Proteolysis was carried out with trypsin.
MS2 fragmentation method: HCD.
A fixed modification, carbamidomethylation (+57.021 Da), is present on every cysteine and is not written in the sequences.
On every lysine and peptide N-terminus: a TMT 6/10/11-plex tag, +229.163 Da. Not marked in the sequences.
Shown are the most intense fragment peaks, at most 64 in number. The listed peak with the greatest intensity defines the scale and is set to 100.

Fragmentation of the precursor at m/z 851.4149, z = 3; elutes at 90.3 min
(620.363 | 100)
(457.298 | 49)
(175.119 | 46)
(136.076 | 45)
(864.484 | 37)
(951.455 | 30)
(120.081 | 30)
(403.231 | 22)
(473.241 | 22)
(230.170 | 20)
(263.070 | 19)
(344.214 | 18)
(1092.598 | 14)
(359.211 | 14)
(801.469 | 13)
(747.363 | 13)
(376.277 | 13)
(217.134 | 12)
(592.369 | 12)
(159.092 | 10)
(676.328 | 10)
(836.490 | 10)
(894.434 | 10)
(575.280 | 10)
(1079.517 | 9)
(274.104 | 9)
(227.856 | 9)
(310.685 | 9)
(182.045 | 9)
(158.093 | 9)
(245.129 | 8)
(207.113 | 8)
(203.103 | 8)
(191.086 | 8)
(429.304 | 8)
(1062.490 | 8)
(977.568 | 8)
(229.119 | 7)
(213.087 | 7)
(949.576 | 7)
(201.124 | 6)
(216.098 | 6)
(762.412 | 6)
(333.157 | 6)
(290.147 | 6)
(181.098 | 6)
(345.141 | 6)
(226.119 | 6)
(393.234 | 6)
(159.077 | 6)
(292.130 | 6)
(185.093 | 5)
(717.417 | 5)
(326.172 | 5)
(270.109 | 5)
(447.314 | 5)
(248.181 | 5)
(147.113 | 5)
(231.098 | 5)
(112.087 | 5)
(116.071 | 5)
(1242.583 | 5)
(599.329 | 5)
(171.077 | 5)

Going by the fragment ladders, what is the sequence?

Given a precursor m/z of 851.4149 and a charge of 3+, the neutral mass equals 2551.223 Da.

The y ladder begins at 19.018 (water plus a proton) and is read from the C-terminus:
y1 175.119: +156.101 = R
y2 290.147: +115.028 = D
y3 403.231: +113.084 = L/I
y5 575.280: +172.049 = maybe D + G; order not shown
y6 676.328: +101.048 = T
y7 747.363: +71.035 = A
y8 894.434: +147.071 = F
y9 951.455: +57.021 = G
y10 1079.517: +128.062 = Q
y11 1242.583: +163.066 = Y
Last y ion to MH+: 1309.65 = residues not identified by this step

Series: b; read from: N-terminus; start: a proton (1.007):
b1 344.214: +343.207 = N with the terminal +229.16
b2 457.298: +113.084 = L/I
b3 620.363: +163.065 = Y
b4 717.417: +97.054 = P
b5 864.484: +147.067 = F
b6 977.568: +113.084 = L/I
b7 1092.598: +115.030 = D

b 1092.598 plus y 1242.583 differs from the neutral mass plus two protons by 218.06 = maybe A + M(+15.99), or M + S; order not shown

So far the sequence reads NLYPFLD<gap 218.06>YQGFAT<gap 172.049>LDR, with masses in place of the unread parts. Mass does not tell L from I, so L stands for either.

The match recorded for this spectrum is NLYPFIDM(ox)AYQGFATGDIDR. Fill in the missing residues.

The gap of 218.06 is M(ox)A, calculated 218.073.
The gap of 172.049 is GD, calculated 172.048.
Calculated mass 2551.226 Da; observed 2551.223 Da.

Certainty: 99%
Ion assignments: 620.363 = b_3, 457.298 = b_2, 175.119 = y_1, 136.076 = imm Y, 864.484 = b_5, 951.455 = y_9, 120.081 = imm F, 403.231 = y_3, 473.241 = int(PFID), 230.170 = cleaved tag, 263.070 = int(DM(ox)), 344.214 = b_1, 1092.598 = b_7, 747.363 = y_7, 217.134 = int(PF-CO), 592.369 = a_3, 676.328 = y_6, 836.490 = a_5, 894.434 = y_8, 575.280 = y_5, 1079.517 = y_10, 274.104 = int(TGD), 158.093 = y_1-NH3, 245.129 = int(PF), 429.304 = a_2, 1062.490 = y_10-NH3, 977.568 = b_6, 229.119 = int(ID), 949.576 = a_6, 201.124 = int(ID-CO), 333.157 = int(QGF), 290.147 = y_2, 345.141 = int(ATGD), 159.077 = int(TG), 292.130 = int(YQ), 717.417 = b_4, 112.087 = imm R-NH3, 1242.583 = y_11